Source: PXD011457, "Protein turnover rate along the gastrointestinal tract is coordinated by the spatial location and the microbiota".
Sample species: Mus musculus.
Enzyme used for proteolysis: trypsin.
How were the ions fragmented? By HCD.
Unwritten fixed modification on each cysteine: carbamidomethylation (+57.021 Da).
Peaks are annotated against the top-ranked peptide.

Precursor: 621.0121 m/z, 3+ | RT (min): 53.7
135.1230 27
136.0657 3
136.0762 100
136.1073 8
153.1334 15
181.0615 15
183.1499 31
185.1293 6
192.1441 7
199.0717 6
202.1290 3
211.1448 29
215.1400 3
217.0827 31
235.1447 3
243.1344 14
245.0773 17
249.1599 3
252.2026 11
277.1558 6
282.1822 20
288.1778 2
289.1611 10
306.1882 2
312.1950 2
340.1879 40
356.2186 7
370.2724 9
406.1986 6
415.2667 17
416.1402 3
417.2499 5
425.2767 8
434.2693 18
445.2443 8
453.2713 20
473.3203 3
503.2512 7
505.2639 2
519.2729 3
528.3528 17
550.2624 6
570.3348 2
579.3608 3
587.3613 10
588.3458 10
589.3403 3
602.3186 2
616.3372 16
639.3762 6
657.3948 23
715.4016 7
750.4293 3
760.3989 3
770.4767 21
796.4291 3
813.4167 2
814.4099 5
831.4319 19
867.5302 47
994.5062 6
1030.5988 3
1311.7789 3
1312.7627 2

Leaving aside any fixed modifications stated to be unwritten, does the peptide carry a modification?
Yes, namely a heavy SILAC label on K5 and a heavy SILAC label on K16.

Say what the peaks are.
153.1334 y1, 252.2026 y2, 415.2667 y3, 528.3528 y4, 657.3948 y5, 770.4767 y6, 867.5302 y7, 434.2693 y7++, 1030.5988 y8, 1311.7789 y11, 245.0773 b2, 416.1402 b4, 550.2624 b5, 760.3989 b7, 831.4319 b8, 994.5062 b9, 135.1230 y1-H2O, 136.1073 y1-NH3, 639.3762 y5-H2O, 813.4167 b8-H2O, 814.4099 b8-NH3, 217.0827 a2, 183.1499 int(PL-CO), 185.1293 int(LA), 192.1441 int(GK(+6)), 211.1448 int(PL), 215.1400 int(LE-CO), 243.1344 int(LE), 249.1599 int(IY-CO), 277.1558 int(IY), 282.1822 int(PLA), 306.1882 int(NGK(+6)), 340.1879 int(PLE), 356.2186 int(LEI), 406.1986 int(EIY), 445.2443 int(PLAY), 453.2713 int(PLEI), 503.2512 int(YPLE), 616.3372 int(PLEIY), 715.4016 int(PLEIYV), 136.0762 Imm-Y

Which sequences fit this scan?
DENGK(+6)PLAYPLEIYVK(+6) (confidence 0.99)